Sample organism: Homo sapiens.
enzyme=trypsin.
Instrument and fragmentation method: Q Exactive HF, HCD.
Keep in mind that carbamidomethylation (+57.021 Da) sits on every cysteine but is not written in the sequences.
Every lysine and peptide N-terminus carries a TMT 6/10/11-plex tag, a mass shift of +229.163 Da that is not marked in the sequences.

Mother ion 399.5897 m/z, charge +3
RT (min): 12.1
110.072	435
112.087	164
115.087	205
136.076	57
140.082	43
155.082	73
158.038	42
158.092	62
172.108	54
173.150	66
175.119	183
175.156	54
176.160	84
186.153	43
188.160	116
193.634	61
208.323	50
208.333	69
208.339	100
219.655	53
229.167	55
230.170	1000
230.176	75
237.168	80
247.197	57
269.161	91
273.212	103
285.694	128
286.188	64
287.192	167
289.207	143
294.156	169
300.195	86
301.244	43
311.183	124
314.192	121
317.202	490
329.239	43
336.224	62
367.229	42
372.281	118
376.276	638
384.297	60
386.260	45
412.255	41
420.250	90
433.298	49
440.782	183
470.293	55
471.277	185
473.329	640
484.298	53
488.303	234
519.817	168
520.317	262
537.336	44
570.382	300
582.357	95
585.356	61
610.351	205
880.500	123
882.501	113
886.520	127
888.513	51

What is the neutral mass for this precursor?
1195.747 Da = 3 × (m/z − 1.00728).

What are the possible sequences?
- SPGRPPK	good

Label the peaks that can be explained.
R-NH3 immonium: 112.087
intact tag: 230.170
y2^2: 237.168
y3^2: 285.694
a1: 289.207
internal PGR: 311.183
b4^2: 314.192
b1: 317.202
y1: 376.276
a2: 386.260
y6^2: 440.782
b3: 471.277
y2: 473.329
y3: 570.382
b4-NH3: 610.351

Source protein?
Delta(14)-sterol reductase LBR (LBR, Q14739), residues 86 to 92.

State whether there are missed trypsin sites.
None.